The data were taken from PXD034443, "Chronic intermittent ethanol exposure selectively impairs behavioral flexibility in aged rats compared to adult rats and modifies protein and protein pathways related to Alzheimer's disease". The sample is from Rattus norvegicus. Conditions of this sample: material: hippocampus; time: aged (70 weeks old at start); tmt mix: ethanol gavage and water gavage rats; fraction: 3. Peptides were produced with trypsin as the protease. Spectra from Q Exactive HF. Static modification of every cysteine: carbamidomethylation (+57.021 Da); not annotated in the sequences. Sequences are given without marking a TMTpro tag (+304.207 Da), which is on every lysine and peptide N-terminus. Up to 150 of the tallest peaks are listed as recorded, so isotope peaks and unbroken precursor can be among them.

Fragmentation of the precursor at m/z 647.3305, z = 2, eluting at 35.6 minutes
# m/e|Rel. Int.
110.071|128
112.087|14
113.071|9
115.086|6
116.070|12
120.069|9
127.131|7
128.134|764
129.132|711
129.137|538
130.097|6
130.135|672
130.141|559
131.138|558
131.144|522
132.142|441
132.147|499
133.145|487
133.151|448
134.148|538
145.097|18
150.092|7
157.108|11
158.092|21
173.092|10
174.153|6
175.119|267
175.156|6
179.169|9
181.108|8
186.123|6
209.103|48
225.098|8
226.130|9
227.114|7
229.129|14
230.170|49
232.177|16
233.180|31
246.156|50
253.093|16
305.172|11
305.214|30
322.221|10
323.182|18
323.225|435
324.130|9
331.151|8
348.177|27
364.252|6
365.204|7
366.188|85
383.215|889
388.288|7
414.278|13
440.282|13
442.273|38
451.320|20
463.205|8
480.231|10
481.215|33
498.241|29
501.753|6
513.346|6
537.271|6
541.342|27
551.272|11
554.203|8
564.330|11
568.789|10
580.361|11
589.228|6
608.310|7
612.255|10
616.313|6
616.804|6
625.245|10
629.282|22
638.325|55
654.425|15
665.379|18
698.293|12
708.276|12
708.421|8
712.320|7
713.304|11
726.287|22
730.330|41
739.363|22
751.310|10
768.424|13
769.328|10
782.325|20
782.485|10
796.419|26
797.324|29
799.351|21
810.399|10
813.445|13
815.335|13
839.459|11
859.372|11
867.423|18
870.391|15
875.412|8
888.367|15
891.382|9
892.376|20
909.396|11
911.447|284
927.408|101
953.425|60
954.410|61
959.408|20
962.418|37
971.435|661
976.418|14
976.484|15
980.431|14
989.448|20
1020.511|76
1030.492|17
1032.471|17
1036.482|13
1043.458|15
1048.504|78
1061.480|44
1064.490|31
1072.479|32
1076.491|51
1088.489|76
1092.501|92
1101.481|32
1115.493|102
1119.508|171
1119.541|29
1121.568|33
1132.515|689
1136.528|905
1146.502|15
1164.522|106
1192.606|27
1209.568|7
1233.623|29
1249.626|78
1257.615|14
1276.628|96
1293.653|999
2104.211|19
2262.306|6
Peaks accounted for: 175.12 [y1] | 246.16 [y2] | 383.22 [y3] | 498.24 [y4] | 629.28 [y5] | 730.33 [y6] | 564.33 [b3] | 665.38 [b4] | 796.42 [b5] | 911.45 [b6] | 1048.50 [b7] | 1119.54 [b8] | 157.11 [y1-H2O] | 158.09 [y1-NH3] | 229.13 [y2-NH3] | 365.20 [y3-H2O] | 366.19 [y3-NH3] | 480.23 [y4-H2O] | 481.22 [y4-NH3] | 612.26 [y5-NH3] | 712.32 [y6-H2O] | 713.30 [y6-NH3] | 799.35 [y7-H2O] | 870.39 [y8-H2O] | 1030.49 [b7-H2O] | 551.27 [b8-H2O(2+)] | 768.42 [a5] | 1020.51 [a7] | 638.33 [parent-H2O(2+)] | 1293.65 [parent] | 324.13 [int. DHA] | 110.07 [H immonium] | 112.09 [R-NH3 immonium] | 305.21 [cleaved tag] | 127.13 [reporter] | 128.13 [reporter] | 129.13 [reporter] | 129.14 [reporter] | 130.14 [reporter] | 130.14 [reporter] | 131.14 [reporter] | 131.14 [reporter] | 132.14 [reporter] | 132.15 [reporter] | 133.15 [reporter] | 133.15 [reporter] | 134.15 [reporter]
Likeliest peptide: TASTMDHAR (99%)
Formula: C46[13C]7H89N15[15N]2O18S; Calculated monoisotopic mass: 1292.6468 Da; Explained intensity: 67%; Protein's organism: Rattus norvegicus; Precursor neutral mass: 1292.646 Da